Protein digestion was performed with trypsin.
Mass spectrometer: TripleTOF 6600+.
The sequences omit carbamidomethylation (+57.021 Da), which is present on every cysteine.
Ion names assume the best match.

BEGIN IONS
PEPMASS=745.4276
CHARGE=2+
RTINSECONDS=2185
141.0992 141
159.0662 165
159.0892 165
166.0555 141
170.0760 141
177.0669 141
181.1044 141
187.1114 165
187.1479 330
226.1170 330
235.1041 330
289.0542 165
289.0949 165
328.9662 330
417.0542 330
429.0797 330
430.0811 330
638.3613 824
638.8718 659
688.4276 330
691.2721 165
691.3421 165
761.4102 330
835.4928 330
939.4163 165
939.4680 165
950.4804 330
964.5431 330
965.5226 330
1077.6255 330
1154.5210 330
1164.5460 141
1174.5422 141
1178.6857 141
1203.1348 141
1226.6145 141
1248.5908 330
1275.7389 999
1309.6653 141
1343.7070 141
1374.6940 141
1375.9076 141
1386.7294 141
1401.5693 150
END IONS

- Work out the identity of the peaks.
  y6 = 688.4276, y7 +F = 835.4928, y8 +E = 964.5431, y9 +I = 1077.6255, y10 +T = 1178.6857, y11 +P = 1275.7389, y11²⁺ = 638.3613, a2 = 187.1479

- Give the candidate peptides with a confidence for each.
  LTPTIEFVTDIIK - very high

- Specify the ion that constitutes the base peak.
  m/z 1275.7389 is labelled y11, which refers to the last 11 residues (PTIEFVTDIIK), charge 1+.